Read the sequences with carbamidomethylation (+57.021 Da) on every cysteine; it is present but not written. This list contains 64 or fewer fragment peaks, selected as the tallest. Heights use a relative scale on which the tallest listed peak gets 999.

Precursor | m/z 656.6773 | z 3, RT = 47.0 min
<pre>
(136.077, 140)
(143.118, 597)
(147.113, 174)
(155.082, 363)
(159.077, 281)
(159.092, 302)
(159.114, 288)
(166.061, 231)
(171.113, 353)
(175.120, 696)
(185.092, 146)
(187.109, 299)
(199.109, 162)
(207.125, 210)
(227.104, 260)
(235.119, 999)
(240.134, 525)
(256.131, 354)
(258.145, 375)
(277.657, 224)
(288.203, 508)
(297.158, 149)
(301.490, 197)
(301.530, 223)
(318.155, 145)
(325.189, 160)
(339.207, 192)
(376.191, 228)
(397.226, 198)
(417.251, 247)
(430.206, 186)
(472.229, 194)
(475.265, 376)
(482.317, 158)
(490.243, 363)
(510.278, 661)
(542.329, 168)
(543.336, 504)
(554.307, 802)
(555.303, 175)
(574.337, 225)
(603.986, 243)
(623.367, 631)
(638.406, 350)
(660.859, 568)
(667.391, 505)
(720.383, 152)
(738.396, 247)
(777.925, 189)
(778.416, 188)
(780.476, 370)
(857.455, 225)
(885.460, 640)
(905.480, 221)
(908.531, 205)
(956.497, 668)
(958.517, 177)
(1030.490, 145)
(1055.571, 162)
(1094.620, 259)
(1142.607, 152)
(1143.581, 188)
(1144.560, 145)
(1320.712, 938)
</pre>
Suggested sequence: SAPGTPHPEWQILHELR, probability 99%
Elemental formula: C89H134N26O25
Monoisotopic mass: 1967.0013 Da
Precursor mass error: +4.4 ppm
Matched intensity: 35%
Precursor neutral mass: 1967.010 Da
Peak identities: y1 175.120 | y2 288.203 | y3 417.251 | y4 554.307 | y4++ 277.657 | y5 667.391 | y6 780.476 | y7 908.531 | y8 1094.620 | y10 1320.712 | y10++ 660.859 | y15++ 905.480 | y15+++ 603.986 | b2 159.077 | b3 256.131 | y11-H2O++ 720.383 | internal-PGTPH 490.243 | imm(W) 159.092
Likely co-fragmented peptide: GLSVAFDLPTHR [z=2] - b2 171.113 | b3 258.145 | y4 510.278 | y5 623.367 | y6 738.396 | y7 885.460 | y8 956.497 | y9 1055.571 | y10 1142.607

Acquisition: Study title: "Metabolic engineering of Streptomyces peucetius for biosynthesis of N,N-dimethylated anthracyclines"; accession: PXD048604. Sample organism: Streptomyces peucetius subsp. caesius. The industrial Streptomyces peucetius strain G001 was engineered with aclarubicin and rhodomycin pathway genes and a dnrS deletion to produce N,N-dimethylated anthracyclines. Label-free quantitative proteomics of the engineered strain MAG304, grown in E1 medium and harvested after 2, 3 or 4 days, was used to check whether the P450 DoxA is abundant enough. Enzymatic digestion was performed using trypsin. Instrument: Q Exactive HF (fragmentation by HCD).